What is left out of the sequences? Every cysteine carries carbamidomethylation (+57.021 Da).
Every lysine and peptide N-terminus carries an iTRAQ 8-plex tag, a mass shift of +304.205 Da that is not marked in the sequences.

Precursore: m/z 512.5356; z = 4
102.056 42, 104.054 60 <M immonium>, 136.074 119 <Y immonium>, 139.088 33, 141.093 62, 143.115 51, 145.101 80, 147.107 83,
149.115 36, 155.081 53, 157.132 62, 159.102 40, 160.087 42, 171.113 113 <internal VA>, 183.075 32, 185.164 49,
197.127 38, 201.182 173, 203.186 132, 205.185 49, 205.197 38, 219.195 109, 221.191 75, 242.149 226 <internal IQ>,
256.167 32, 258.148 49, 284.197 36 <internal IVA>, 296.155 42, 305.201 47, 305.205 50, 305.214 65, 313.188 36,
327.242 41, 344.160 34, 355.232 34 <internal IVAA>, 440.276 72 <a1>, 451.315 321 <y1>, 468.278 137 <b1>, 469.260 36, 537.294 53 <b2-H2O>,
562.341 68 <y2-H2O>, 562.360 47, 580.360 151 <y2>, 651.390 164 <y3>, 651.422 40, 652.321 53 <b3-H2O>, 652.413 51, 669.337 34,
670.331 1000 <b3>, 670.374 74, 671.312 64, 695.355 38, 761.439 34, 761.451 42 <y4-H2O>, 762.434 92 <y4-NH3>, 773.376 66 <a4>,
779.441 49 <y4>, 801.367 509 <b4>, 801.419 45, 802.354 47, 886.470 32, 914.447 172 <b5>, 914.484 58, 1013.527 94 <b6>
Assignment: YSDMIVAAIQAEK
Estimated confidence: 99%
Modified residues: only the fixed ones
Chemical formula: C77[13C]14H151N21[15N]2O27S
Precursor mass error: -7.2 ppm
Explained intensity: 62%
Bond coverage: 9 of 12
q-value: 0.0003
Precursor neutral mass: 2046.113 Da

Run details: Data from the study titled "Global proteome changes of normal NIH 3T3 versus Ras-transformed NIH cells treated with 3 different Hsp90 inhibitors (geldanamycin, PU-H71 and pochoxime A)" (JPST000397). The sample analysed here came from Mus musculus. Sample conditions: material: cultured fibroblast cells; time: 24 h treatment; medium: DMEM with 10% fetal bovine serum; mixed in run: normal NIH-3T3 and Ras-transformed NIH-3T3 cells treated with vehicle (DMSO), geldanamycin, PU-H71 or pochoxime A. The proteins were cleaved with trypsin. Source instrument: TripleTOF 5600.